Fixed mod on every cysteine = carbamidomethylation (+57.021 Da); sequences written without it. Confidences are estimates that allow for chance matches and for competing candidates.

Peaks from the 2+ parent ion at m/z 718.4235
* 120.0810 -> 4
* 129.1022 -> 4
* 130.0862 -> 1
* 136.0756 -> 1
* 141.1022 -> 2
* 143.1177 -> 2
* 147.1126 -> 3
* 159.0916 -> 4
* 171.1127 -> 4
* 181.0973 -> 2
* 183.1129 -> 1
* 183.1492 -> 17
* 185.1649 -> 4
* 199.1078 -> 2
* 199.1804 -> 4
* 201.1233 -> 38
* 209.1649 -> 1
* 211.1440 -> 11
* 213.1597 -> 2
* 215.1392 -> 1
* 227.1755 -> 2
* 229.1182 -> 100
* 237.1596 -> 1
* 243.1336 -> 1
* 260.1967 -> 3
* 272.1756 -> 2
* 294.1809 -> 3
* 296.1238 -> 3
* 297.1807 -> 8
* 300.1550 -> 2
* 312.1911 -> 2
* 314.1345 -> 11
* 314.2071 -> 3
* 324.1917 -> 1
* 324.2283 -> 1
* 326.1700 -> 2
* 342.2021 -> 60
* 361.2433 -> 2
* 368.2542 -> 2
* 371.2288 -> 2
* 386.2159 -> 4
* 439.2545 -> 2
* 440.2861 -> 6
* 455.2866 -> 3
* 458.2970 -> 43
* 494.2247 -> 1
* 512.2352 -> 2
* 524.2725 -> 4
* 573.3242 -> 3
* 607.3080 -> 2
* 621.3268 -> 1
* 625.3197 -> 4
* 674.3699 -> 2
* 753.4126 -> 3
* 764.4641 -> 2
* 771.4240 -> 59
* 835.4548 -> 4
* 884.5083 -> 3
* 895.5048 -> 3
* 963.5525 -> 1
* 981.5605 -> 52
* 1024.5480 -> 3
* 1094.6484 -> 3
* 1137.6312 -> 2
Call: DLLLPIPTDPTLK [0.99]
Chemical formula: C67H114N14O20; Theoretical neutral mass: 1434.8334 Da; Precursor mass error: -0.7 ppm; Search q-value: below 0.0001; Protein: Acyl-coenzyme A thioesterase 4 (LOC127353894, A0A8C4ESF6); Precursor neutral mass: 1434.832 Da; Order taken from the database: D1-L2
Ions assigned:
y1-H2O: 129.1022
y1-NH3: 130.0862
y1: 147.1126
int PT-CO: 171.1127
int PT-H2O: 181.0973
int LP-CO: 183.1492
int PT: 199.1078
int LL-CO: 199.1804
a2: 201.1233
int LP: 211.1440
int TL: 215.1392
int LL: 227.1755
b2: 229.1182
y2: 260.1967
int IPT-H2O: 294.1809
int PTD-H2O: 296.1238
int IPT: 312.1911
int PTD: 314.1345
a3: 314.2071
b3-H2O: 324.1917
int LLP: 324.2283
b3: 342.2021
y3: 361.2433
y7(2+): 386.2159
y4-H2O: 440.2861
b4: 455.2866
y4: 458.2970
int PTDPT: 512.2352
int PIPTD: 524.2725
y5: 573.3242
int PIPTDP: 621.3268
int PTDPTL: 625.3197
y6: 674.3699
y7-H2O: 753.4126
y7: 771.4240
y8: 884.5083
y9-H2O: 963.5525
y9: 981.5605
y10: 1094.6484

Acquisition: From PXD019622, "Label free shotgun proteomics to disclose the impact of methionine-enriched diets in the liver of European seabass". The sample was prepared from Dicentrarchus labrax. Conditions of this sample: material: liver; time: 85 days of feeding. The proteins had been digested by trypsin. Instrument = Q Exactive.